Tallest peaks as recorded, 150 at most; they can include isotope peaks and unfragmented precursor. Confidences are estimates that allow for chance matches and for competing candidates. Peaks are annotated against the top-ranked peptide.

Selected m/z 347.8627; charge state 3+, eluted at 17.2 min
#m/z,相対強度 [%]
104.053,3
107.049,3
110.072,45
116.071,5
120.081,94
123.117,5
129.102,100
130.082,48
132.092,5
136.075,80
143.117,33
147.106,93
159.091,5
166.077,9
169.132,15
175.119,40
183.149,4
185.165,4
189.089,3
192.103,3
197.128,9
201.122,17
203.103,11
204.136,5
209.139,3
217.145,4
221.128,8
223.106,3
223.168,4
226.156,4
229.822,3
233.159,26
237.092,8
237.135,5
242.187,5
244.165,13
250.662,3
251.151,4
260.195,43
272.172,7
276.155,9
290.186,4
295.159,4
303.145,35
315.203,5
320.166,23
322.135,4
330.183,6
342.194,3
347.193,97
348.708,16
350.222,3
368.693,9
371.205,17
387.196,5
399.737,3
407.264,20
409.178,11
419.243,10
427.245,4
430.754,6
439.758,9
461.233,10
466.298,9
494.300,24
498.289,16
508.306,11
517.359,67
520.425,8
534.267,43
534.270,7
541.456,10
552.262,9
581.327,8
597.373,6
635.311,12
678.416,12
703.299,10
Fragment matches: 260.195 (y2 +IK) | 407.264 (y3 +F) | 204.136 (y3++) | 508.306 (y4 +T) | 439.758 (y7++ +RVD) | 320.166 (b2 +YR) | 419.243 (b3 +V) | 534.267 (b4 +D) | 635.311 (b5 +T) | 129.102 (y1-H2O) | 242.187 (y2-H2O) | 430.754 (y7-H2O++) | 303.145 (b2-NH3) | 201.122 (b3-H2O++) | 371.205 (int(RVD)) | 120.081 (imm. F) | 136.075 (imm. Y)
Candidate: YRVDTFIK [0.99]
Modifications: none
Mass error: +0.8 ppm
Intensity explained: 39%
Backbone bonds with an ion: 6 of 7
Neutral mass: 1040.566 Da
Order not fixed by the main ion series: I7-K8

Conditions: Protein cleavage by trypsin.